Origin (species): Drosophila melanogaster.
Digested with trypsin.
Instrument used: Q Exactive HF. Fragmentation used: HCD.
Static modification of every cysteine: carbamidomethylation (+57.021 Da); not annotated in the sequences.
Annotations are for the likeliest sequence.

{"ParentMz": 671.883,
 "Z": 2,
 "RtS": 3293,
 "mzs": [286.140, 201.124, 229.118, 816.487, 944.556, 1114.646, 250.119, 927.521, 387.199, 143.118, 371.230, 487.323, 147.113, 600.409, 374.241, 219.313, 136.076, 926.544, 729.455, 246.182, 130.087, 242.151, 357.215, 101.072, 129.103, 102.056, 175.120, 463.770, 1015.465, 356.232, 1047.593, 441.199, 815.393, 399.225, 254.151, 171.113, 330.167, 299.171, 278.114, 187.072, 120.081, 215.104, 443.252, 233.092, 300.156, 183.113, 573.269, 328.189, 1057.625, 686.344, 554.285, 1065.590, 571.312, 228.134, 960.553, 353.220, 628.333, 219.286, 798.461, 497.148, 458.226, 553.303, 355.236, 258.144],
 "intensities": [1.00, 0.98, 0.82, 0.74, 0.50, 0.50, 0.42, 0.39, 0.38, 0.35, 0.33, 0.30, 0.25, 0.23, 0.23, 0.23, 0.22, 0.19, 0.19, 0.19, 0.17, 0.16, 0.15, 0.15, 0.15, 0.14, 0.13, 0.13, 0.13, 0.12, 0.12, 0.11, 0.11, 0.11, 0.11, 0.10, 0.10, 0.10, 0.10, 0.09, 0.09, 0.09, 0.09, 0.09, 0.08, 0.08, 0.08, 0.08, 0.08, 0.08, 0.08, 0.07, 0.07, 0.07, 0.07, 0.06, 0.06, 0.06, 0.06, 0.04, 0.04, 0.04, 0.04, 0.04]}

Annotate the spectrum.
m/z 147.113: y1
m/z 246.182: y2
m/z 374.241: y3
m/z 487.323: y4
m/z 600.409: y5
m/z 729.455: y6
m/z 816.487: y7
m/z 1057.625: y9
m/z 1114.646: y10
m/z 229.118: b2
m/z 286.140: b3
m/z 399.225: b4
m/z 129.103: y1-H2O
m/z 130.087: y1-NH3
m/z 356.232: y3-H2O
m/z 357.215: y3-NH3
m/z 927.521: y8-NH3
m/z 463.770: y8-H2O(2+)
m/z 201.124: a2
m/z 258.144: a3
m/z 371.230: a4
m/z 143.118: internal GI-CO
m/z 171.113: internal GI
m/z 187.072: internal EG
m/z 228.134: internal QV
m/z 242.151: internal IQ
m/z 299.171: internal GIQ
m/z 300.156: internal EGI
m/z 330.167: internal SEL
m/z 355.236: internal LLQ
m/z 443.252: internal SELL
m/z 458.226: internal IQSE
m/z 101.072: immonium Q
m/z 102.056: immonium E

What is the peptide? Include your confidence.
VEGIQSELLQVK, confident, 99%
Another precursor seems to contribute: VDLAEELADPDR, 2+, precursor 671.83. Ions: y1 175.120, b2 215.104, b3 328.189, y3 387.199, y6 686.344, y7 815.393, y9 1015.465